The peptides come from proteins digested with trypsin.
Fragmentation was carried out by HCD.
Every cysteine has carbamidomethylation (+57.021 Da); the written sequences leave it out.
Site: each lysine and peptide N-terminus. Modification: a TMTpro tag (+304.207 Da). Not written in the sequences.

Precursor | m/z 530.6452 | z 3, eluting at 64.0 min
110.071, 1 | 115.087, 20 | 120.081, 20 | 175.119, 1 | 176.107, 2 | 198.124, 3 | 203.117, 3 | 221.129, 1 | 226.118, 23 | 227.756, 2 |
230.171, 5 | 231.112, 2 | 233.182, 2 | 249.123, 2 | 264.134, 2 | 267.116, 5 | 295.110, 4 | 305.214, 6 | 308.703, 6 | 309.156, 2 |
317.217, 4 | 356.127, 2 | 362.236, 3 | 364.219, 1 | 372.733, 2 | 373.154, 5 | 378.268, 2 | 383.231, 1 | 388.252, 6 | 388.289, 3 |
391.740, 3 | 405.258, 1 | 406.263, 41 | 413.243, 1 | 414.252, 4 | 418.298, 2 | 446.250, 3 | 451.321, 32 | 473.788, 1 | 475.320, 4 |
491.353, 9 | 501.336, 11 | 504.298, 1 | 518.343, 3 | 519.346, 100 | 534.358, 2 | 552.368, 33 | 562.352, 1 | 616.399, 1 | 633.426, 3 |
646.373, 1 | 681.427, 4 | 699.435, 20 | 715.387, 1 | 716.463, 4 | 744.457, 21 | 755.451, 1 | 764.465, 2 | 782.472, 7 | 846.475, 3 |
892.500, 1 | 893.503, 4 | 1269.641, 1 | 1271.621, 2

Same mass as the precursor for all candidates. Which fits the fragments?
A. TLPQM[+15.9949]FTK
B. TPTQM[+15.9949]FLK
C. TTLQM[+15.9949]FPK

(A)
Compare the matched b and y ions: 8 for A, 2 for B and 2 for C.

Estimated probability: 99%
Matched peaks:
519.346 b2
406.263 b1
552.368 y2
451.321 y1
226.118 int(PQ)
744.457 b4
120.081 immonium F
699.435 y3
501.336 b2-H2O
491.353 a2
782.472 y4-CH4SO
305.214 intact tag
373.154 int(PQM[+15.9949])
267.116 int(M[+15.9949]F-CO)
716.463 a4
681.427 y3-H2O
295.110 int(M[+15.9949]F)
846.475 y4
198.124 int(PQ-CO)
534.358 y2-H2O
378.268 a1
231.112 int(FT-H2O)
249.123 int(FT)
221.129 int(FT-CO)
616.399 b3